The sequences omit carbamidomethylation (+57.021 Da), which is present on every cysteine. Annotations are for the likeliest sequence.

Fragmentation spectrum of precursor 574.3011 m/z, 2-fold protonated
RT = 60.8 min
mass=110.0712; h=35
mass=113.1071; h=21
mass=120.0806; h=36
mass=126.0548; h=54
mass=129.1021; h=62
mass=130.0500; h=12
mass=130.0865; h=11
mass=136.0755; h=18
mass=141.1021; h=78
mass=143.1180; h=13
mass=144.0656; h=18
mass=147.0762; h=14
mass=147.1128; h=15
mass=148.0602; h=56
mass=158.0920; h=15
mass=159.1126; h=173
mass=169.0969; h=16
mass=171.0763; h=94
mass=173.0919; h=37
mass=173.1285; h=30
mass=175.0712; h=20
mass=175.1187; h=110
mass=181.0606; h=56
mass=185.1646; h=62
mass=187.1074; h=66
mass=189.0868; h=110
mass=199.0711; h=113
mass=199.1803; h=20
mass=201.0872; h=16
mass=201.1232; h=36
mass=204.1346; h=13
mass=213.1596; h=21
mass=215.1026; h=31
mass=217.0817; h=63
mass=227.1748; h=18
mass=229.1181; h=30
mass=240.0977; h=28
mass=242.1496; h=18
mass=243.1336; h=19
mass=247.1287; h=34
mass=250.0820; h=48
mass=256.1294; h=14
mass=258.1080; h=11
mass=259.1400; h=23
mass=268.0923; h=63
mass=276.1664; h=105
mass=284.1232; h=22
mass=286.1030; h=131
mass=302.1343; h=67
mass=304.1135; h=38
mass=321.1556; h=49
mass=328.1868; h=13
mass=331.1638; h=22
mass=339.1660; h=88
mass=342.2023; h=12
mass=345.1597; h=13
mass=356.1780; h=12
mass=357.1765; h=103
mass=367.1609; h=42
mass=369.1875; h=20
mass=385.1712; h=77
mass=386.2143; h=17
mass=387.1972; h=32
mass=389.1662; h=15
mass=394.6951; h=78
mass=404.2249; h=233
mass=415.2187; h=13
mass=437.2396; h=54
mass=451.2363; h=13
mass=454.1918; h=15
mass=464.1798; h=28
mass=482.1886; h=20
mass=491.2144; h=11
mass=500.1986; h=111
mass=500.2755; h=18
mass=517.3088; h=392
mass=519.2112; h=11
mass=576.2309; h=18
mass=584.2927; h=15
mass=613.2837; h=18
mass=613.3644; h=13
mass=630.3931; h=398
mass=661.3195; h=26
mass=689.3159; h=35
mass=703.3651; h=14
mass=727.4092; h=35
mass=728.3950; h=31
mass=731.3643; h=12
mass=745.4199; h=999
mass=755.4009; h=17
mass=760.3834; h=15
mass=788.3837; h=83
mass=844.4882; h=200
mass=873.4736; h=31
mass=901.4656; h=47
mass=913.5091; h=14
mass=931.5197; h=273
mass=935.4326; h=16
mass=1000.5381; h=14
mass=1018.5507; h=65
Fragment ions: int(SS-CO) (147.0762) | y(1)-NH3 (158.0920) | int(SV-CO) (159.1126) | int(SV-H2O) (169.0969) | int(SS) (175.0712) | y(1) (175.1187) | int(SV) (187.1074) | a(2) (189.0868) | b(2)-H2O (199.0711) | int(LL-CO) (199.1803) | int(DL-CO) (201.1232) | int(VD) (215.1026) | b(2) (217.0817) | int(LL) (227.1748) | int(DL) (229.1181) | int(LQ) (242.1496) | y(2)-NH3 (259.1400) | y(2) (276.1664) | int(SVD-H2O) (284.1232) | b(3)-H2O (286.1030) | int(SVD) (302.1343) | b(3) (304.1135) | int(VDL) (328.1868) | int(DLL) (342.2023) | b(4)-H2O (385.1712) | y(3)-H2O (386.2143) | y(3)-NH3 (387.1972) | int(SSVD) (389.1662) | y(3) (404.2249) | int(SVDL) (415.2187) | b(5)-H2O (500.1986) | y(4) (517.3088) | b(6)-H2O (613.2837) | y(5)-NH3 (613.3644) | y(5) (630.3931) | y(6)-H2O (727.4092) | y(6)-NH3 (728.3950) | y(6) (745.4199) | y(7) (844.4882) | y(8)-H2O (913.5091) | y(8) (931.5197) | y(9)-H2O (1000.5381) | y(9) (1018.5507)
Peptide matches:
#1 ESSVDLLQTR: 99%
PTMs: none | Formula: C47H82N14O19 | Precursor error: -0.4 ppm | Share of listed intensity explained: 69% | Protein: Cyclic nucleotide-gated channel alpha-1 (CNGA1, Q00194) | Location: 629-638 | Taxon: Bos taurus | Cleavage: one end was not made by the enzyme | Order taken from the database: none

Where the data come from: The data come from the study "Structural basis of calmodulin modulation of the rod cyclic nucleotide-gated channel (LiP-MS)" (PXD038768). The sample is from Bos taurus. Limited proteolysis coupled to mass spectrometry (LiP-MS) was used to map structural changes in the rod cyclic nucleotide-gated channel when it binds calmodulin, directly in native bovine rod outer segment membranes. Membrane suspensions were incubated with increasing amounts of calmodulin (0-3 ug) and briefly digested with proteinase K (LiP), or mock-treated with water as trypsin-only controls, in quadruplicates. Recorded for this sample: material: rod outer segment membranes. Enzyme used for proteolysis: trypsin. Data were collected with HCD fragmentation on Orbitrap Exploris 480.